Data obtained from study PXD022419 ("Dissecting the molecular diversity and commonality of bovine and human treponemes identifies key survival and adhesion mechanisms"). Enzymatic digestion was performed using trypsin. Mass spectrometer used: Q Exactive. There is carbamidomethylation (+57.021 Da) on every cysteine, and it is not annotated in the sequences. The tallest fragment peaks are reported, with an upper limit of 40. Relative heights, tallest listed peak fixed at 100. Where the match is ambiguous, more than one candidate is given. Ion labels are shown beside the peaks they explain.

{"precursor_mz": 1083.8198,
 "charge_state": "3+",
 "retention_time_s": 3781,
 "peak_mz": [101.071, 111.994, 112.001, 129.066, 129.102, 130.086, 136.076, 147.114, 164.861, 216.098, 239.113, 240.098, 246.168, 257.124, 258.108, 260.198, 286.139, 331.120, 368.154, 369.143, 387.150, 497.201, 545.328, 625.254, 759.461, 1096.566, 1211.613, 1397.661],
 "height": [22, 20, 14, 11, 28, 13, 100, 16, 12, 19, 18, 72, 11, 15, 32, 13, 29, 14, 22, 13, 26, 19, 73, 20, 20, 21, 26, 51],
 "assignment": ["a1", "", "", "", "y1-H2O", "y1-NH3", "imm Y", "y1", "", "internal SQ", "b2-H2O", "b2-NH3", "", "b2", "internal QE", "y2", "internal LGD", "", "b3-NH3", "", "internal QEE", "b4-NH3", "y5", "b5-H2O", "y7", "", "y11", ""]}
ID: QQQEEISQYMSNEQEGEDSSYTLGDLLK
Assignment confidence: 90%
PTMs: none
Precursor mass error: +2.2 ppm
Intensity explained: 78%
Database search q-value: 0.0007
Precursor neutral mass: 3248.438 Da
Residues whose order the peaks leave open: Q3-E17, D18-Y21, T22-L23, G24-L26